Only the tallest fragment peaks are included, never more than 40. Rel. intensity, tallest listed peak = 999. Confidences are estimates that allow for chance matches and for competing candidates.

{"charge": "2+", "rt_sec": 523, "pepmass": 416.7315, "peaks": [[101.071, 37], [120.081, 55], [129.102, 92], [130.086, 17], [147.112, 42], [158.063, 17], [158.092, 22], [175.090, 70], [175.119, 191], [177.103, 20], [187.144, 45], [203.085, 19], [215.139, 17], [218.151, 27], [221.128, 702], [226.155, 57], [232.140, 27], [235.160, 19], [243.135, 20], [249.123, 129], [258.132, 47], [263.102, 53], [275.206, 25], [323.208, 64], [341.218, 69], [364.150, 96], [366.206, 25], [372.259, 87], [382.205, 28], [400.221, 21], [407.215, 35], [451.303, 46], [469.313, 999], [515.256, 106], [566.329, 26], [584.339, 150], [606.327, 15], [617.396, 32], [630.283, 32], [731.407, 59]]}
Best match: TFDPPKK [99%]
PTMs: none
Calculated monoisotopic mass: 831.4491 Da
Explained intensity: 75%
From protein: Thioredoxin domain (Amuc_1967, B2UNR4)
Organism: Akkermansia muciniphila
Neutral mass: 831.448 Da
Fragment ions: immonium F at 120.081 | y1-H2O at 129.102 | y1-NH3 at 130.086 | y1 at 147.112 | a2 at 221.128 | internal PK at 226.155 | y4++ at 235.160 | b2 at 249.123 | internal FD at 263.102 | y2 at 275.206 | internal PPK at 323.208 | b3 at 364.150 | y6++ at 366.206 | y3 at 372.259 | y4-H2O at 451.303 | y4 at 469.313 | y5-H2O at 566.329 | y5 at 584.339 | y6 at 731.407

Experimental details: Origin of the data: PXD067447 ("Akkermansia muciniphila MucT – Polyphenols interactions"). Taxon: Akkermansia muciniphila ATCC BAA-835. Conditions of this sample: strain: MucT (ATCC BAA-835); material: cells; medium: basal medium; treatment: vehicle control; time: 21 h. Proteins were digested with trypsin. Data were collected with HCD fragmentation on Orbitrap Exploris 480.